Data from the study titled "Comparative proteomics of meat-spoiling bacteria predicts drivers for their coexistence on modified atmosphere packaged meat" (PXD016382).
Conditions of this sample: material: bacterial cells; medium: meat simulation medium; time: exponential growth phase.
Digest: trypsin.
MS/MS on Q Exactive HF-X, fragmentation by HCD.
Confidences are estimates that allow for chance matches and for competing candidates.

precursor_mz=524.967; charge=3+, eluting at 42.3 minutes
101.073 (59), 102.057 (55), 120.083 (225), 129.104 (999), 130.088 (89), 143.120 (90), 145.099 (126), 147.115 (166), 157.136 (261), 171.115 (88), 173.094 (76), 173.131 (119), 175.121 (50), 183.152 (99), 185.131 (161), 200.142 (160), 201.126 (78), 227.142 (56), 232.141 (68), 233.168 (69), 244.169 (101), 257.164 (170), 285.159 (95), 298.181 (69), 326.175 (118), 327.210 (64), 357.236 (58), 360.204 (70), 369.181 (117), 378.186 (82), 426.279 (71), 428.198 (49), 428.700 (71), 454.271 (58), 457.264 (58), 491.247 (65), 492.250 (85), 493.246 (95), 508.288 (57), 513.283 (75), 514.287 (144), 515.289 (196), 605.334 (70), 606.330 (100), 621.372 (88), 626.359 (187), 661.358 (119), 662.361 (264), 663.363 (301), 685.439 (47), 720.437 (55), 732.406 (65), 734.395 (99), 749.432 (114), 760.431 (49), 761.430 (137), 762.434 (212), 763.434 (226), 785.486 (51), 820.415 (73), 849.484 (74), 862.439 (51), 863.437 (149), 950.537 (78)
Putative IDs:
- TAKPIDPTQLM[Oxidation]TLK, probability 0.90
Modifications: oxidation on M11
Calculated mass: 1571.8593 Da
Backbone bonds with an ion: 6 of 13
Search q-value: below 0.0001
Peak assignments:
101.073 (59) = imm(Q), 102.057 (55) = ?, 120.083 (225) = ?, 129.104 (999) = y1-H2O, 130.088 (89) = y1-NH3, 143.120 (90) = ?, 145.099 (126) = a2, 147.115 (166) = y1, 157.136 (261) = ?, 171.115 (88) = ?, 173.094 (76) = b2, 173.131 (119) = ?, 175.121 (50) = ?, 183.152 (99) = ?, 185.131 (161) = ?, 200.142 (160) = ?, 201.126 (78) = ?, 227.142 (56) = ?, 232.141 (68) = ?, 233.168 (69) = ?, 244.169 (101) = ?, 257.164 (170) = ?, 285.159 (95) = ?, 298.181 (69) = ?, 326.175 (118) = ?, 327.210 (64) = ?, 357.236 (58) = ?, 360.204 (70) = ?, 369.181 (117) = ?, 378.186 (82) = ?, 426.279 (71) = ?, 428.198 (49) = ?, 428.700 (71) = ?, 454.271 (58) = ?, 457.264 (58) = ?, 491.247 (65) = ?, 492.250 (85) = ?, 493.246 (95) = ?, 508.288 (57) = y4, 513.283 (75) = ?, 514.287 (144) = ?, 515.289 (196) = ?, 605.334 (70) = ?, 606.330 (100) = ?, 621.372 (88) = y5, 626.359 (187) = b6, 661.358 (119) = ?, 662.361 (264) = ?, 663.363 (301) = ?, 685.439 (47) = ?, 720.437 (55) = ?, 732.406 (65) = y6-NH3, 734.395 (99) = ?, 749.432 (114) = y6, 760.431 (49) = ?, 761.430 (137) = ?, 762.434 (212) = ?, 763.434 (226) = ?, 785.486 (51) = ?, 820.415 (73) = ?, 849.484 (74) = ?, 862.439 (51) = ?, 863.437 (149) = ?, 950.537 (78) = ?